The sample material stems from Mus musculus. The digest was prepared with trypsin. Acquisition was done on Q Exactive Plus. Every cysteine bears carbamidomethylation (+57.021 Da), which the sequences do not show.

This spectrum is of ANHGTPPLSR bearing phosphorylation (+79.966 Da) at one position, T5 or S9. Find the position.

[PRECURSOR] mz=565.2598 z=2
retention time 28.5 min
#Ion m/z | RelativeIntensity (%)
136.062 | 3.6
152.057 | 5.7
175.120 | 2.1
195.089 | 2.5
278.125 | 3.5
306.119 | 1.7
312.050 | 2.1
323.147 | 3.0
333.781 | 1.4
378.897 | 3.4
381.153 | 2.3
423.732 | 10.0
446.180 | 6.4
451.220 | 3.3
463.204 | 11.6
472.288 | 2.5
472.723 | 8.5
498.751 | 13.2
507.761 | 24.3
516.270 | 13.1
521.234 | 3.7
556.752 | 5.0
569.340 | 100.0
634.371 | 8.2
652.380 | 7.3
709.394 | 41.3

Ion evidence (y4 at 472.288 and y5 at 569.340) fits T5, not S9. It sits on T5: ANHGT(+79.97)PPLSR.

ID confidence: high
Annotated peaks: y5 569.340, y7-H3PO4 709.394, precursor-H3PO4++ 516.270, b5-H3PO4 463.204, y8-H3PO4++ 423.732, y8++ 472.723, y6-H3PO4 652.380, precursor-NH3++ 556.752, y9-NH3++ 521.234, b3 323.147, int(HG) 195.089, y4 472.288, y1 175.120, b3-NH3 306.119